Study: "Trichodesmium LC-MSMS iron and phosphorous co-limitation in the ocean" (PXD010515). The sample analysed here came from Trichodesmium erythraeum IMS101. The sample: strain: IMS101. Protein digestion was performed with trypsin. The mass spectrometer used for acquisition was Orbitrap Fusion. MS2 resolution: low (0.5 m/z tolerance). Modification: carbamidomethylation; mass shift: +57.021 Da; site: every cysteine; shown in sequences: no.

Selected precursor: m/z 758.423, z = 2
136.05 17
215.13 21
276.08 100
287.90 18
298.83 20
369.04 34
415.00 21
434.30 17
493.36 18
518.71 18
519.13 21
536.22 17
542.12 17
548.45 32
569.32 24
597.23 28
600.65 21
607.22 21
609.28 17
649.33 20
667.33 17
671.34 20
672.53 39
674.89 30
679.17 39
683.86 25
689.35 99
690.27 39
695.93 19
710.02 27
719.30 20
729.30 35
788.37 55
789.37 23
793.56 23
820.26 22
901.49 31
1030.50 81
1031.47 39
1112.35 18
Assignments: y2 276.08 | y4 519.13 | y6 689.35 | y7 788.37 | y8 901.49 | y9 1030.50 | b4-H2O 369.04 | b6-H2O 597.23 | y6 13C 690.27 | y7 13C 789.37 | y9 13C 1031.47
Ranking:
1. VGETVELVGIKDTR [very strong]
Molecular formula: C65H114N18O23; Calculated mass: 1514.8304 Da; Intensity explained: 46%; Backbone bonds with an ion: 6 of 13; Order not fixed by the main ion series: V1-V5, G9-I10, K11-D12, T13-R14